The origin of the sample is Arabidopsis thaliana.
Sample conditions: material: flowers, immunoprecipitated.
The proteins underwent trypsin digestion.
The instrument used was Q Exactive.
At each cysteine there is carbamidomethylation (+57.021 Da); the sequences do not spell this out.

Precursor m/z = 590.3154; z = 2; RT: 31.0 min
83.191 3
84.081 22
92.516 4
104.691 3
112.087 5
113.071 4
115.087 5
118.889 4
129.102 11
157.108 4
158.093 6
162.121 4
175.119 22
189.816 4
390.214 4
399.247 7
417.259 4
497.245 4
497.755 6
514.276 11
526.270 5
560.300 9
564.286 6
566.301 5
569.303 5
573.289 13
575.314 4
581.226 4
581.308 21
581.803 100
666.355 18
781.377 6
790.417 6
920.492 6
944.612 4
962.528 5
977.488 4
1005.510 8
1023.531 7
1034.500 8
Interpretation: KGGRDYLSAGR, very strong, 99%
Modified residues: none
Molecular formula: C49H82N18O16
Calculated mass: 1178.6156 Da
Share of listed intensity explained: 70%
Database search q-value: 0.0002
Precursor neutral mass: 1178.616 Da
Peak labels: 175.119 y1, 390.214 y4, 666.355 y6, 781.377 y7, 497.755 y9++, 526.270 y10++, 399.247 b4, 514.276 b5, 790.417 b7, 1005.510 b10, 157.108 y1-H2O, 158.093 y1-NH3, 977.488 y9-NH3, 1034.500 y10-NH3, 497.245 b5-NH3, 581.308 prec-H2O++, 581.803 prec-NH3++, 84.081 imm. K-NH3, 112.087 imm. R-NH3